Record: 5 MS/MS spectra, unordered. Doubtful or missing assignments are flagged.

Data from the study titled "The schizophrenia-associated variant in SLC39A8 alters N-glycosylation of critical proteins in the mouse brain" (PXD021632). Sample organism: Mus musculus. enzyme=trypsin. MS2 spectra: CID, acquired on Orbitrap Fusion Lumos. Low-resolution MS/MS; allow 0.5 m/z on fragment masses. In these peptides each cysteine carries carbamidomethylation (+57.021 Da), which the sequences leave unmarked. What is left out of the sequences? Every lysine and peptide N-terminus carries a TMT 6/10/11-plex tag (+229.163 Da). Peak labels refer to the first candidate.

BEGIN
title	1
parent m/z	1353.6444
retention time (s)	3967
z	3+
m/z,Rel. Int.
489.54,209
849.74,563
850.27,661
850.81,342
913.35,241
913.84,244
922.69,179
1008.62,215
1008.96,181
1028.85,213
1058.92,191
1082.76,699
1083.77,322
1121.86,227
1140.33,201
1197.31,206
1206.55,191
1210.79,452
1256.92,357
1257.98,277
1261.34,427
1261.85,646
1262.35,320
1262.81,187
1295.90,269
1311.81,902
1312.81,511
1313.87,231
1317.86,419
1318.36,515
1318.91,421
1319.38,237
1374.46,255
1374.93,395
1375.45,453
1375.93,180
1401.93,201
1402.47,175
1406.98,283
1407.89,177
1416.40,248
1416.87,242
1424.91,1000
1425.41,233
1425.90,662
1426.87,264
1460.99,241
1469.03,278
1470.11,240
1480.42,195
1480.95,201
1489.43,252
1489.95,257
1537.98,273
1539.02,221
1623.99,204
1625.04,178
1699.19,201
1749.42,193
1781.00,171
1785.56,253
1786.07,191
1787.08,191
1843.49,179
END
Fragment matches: 922.69 -> y6 | 1082.76 -> y7 +C | 1210.79 -> y8 +Q | 1311.81 -> y9 +T | 1424.91 -> y10 +L | 1537.98 -> y11 +I | 1781.00 -> y13 +NE | 1008.62 -> b6 | 1460.99 -> b10 | 1623.99 -> b11 +Y | 1058.92 -> b15^2 | 1140.33 -> b16^2 +Y | 1197.31 -> b17^2 +N | 1261.85 -> b18^2 +E | 1318.36 -> b19^2 +I | 1374.93 -> b20^2 +L | 1425.41 -> b21^2 +T | 1489.43 -> b22^2 +Q | 1749.42 -> b26^2 | 1469.03 -> y22-H2O^2 | 1416.40 -> b21-H2O^2 | 1480.42 -> b22-H2O^2 | 1083.77 -> y7 iso1 | 1312.81 -> y9 iso1 | 1539.02 -> y11 iso1 | 1625.04 -> b11 iso1
Candidate: HPYFYAPELLYYAEQ(+0.98)YNEILTQCCAEADK - moderate; HPYFYAPELLYYAEQYN(+0.98)EILTQCCAEADK - very weak
Species: Mus musculus

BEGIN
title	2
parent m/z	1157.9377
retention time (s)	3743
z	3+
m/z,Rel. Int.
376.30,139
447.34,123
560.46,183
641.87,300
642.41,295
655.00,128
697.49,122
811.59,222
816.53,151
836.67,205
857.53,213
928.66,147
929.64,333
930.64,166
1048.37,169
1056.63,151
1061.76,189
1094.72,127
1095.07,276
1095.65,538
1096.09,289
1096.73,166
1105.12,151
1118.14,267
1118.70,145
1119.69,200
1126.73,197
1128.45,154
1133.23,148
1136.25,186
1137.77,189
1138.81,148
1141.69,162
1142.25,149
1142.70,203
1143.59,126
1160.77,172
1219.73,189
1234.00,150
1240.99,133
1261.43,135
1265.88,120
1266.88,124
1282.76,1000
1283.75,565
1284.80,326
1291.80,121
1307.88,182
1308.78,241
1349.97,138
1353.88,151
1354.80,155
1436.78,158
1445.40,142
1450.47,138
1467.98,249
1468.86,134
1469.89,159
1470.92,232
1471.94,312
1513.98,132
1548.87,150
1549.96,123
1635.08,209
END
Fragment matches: 376.30 -> y1 +K | 447.34 -> y2 +A | 560.46 -> y3 +L | 697.49 -> y4 +H | 857.53 -> y5 +C | 928.66 -> y6 +A | 1056.63 -> y7 +Q | 1282.76 -> y9 +PE | 641.87 -> y9^2 | 1353.88 -> y10 +A | 1467.98 -> y11 +N | 811.59 -> b6 | 1061.76 -> b8 +YS | 1160.77 -> b9 +V | 1470.92 -> b11 +FY | 1095.07 -> b17^2 | 1142.70 -> b9-H2O | 929.64 -> b14-H2O^2 | 1307.88 -> b10 or b21^2 | 1143.59 -> b9-H2O iso1 | 1283.75 -> y9 iso1 | 1354.80 -> y10 iso1 | 1468.86 -> y11 iso1
Candidate: LGLALNYSVFYYEIQNAPEQACHLAK at M+1 - very weak; LGLALNYSVFYYEIQN(+0.98)APEQACHLAK - very weak; LGLALNYSVFYYEIQ(+0.98)NAPEQACHLAK - very weak

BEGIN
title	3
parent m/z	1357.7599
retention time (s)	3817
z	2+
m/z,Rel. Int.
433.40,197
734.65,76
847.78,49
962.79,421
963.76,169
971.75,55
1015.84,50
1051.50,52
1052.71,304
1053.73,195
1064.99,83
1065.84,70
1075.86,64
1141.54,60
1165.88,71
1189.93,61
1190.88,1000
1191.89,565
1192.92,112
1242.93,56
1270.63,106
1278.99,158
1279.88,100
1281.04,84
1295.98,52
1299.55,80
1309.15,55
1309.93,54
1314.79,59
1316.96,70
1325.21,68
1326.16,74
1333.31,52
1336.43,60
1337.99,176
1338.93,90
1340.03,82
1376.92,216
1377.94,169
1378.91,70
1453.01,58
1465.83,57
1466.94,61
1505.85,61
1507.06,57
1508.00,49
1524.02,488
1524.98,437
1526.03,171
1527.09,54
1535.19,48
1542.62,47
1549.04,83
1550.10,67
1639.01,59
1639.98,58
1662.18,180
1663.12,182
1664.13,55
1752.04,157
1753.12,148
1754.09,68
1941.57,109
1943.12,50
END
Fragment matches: 433.40 -> y2 +GK | 1052.71 -> y7 | 1165.88 -> y8 +L | 1279.88 -> y9 +N | 1376.92 -> y10 +P | 1524.02 -> y11 +F | 1639.01 -> y12 +D | 1752.04 -> y13 +L | 734.65 -> b2 +FK | 847.78 -> b3 +L | 962.79 -> b4 +D | 1075.86 -> b5 +L | 1190.88 -> b6 +D | 1337.99 -> b7 +F | 1549.04 -> b9 +PN | 1662.18 -> b10 +L | 963.76 -> b4 iso1 | 1053.73 -> y7 iso1 | 1191.89 -> b6 iso1 | 1281.04 -> y9 iso1 | 1338.93 -> b7 iso1 | 1377.94 -> y10 iso1 | 1524.98 -> y11 iso1 | 1550.10 -> b9 iso1 | 1639.98 -> y12 iso1 | 1663.12 -> b10 iso1 | 1753.12 -> y13 iso1
Candidate: FKLDLDFPNLPYLMDGK at M+1 - strong
Explained intensity: 69% | Species: Mus musculus | Residues the ladder does not order: F1-K2, P11-D15, G16-K17

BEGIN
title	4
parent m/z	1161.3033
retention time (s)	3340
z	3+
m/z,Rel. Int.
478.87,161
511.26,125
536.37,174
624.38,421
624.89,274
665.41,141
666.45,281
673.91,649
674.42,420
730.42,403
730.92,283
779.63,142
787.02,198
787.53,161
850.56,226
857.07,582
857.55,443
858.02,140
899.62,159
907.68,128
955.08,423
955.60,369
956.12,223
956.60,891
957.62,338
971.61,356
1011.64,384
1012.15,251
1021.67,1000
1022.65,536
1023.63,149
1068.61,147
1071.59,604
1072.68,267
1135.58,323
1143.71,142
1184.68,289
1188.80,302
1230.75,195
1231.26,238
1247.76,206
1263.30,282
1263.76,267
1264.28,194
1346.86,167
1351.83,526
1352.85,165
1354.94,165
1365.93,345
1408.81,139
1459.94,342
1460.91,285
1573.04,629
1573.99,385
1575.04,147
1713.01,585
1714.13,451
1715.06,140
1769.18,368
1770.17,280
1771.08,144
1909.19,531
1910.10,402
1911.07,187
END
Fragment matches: 899.62 -> y7 | 956.60 -> y8 +G | 478.87 -> y8^2 | 1071.59 -> y9 +N(+0.98) | 536.37 -> y9^2 | 1184.68 -> y10 +I | 1713.01 -> y15 | 857.07 -> y15^2 | 1909.19 -> y17 +PV | 955.08 -> y17^2 | 1011.64 -> y18^2 +L | 1351.83 -> y25^2 | 666.45 -> b4 | 779.63 -> b5 +L | 850.56 -> b6 +A | 907.68 -> b7 +G | 1021.67 -> b8 +N | 511.26 -> b8^2 | 1247.76 -> b10 +PE | 624.38 -> b10^2 | 1346.86 -> b11 +V | 673.91 -> b11^2 | 1459.94 -> b12 +I | 730.42 -> b12^2 | 1573.04 -> b13 +L | 787.02 -> b13^2 | 1769.18 -> b15 +PV | 1263.30 -> b22^2 | 1354.94 -> b25-H2O^2 | 1230.75 -> y22^2 or b10-NH3 | 957.62 -> y8 iso1 | 1022.65 -> b8 iso1 | 1072.68 -> y9 iso1 | 1460.91 -> b12 iso1 | 1573.99 -> b13 iso1 | 1714.13 -> y15 iso1 | 1770.17 -> b15 iso1 | 1910.10 -> y17 iso1
Candidate: HIADLAGNPEVILPVPAFNVIN(+0.98)GGSHAGNK at M+1 - moderate; HIADLAGNPEVILPVPAFN(+0.98)VIN(+0.98)GGSHAGNK - very weak

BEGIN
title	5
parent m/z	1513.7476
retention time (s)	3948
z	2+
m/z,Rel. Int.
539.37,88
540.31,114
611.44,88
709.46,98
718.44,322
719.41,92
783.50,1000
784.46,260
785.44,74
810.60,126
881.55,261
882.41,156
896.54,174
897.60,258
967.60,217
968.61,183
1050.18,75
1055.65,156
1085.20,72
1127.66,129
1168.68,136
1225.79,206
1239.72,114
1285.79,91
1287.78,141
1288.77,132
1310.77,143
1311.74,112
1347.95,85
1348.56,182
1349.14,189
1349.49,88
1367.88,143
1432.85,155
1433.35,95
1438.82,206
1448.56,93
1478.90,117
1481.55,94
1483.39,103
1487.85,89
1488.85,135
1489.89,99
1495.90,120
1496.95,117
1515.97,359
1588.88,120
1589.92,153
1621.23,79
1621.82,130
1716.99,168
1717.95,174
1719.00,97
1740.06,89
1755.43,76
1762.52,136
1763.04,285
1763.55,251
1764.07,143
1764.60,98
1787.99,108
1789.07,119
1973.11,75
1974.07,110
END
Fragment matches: 718.44 -> y6 | 881.55 -> y7 +Y | 1127.66 -> y9 +FV | 1287.78 -> y10 +C | 1487.85 -> y12 +SL | 1588.88 -> y13 +T | 1716.99 -> y15 +GA | 1787.99 -> y16 +A | 1973.11 -> y19 +GGA | 540.31 -> b2 +YF | 611.44 -> b3 +A | 783.50 -> b5 +GN(+0.98) | 896.54 -> b6 +L | 967.60 -> b7 +A | 1168.68 -> b10 +SGG | 1239.72 -> b11 +A | 1310.77 -> b12 +A | 1367.88 -> b13 +G | 1438.82 -> b14 +A | 1740.06 -> b17 +TSL | 719.41 -> y6 iso1 | 784.46 -> b5 iso1 | 882.41 -> y7 iso1 | 1288.77 -> y10 iso1 | 1311.74 -> b12 iso1 | 1717.95 -> y15 iso1 | 1789.07 -> y16 iso1 | 1974.07 -> y19 iso1
Candidate: YFAGN(+0.98)LASGGAAGATSLCFVYPLDFAR - very strong
Mass error: -1.3 ppm | Explained intensity: 50% | Residues the ladder does not order: Y1-F2, G4-N5, S16-L17, F19-V20, P22-R27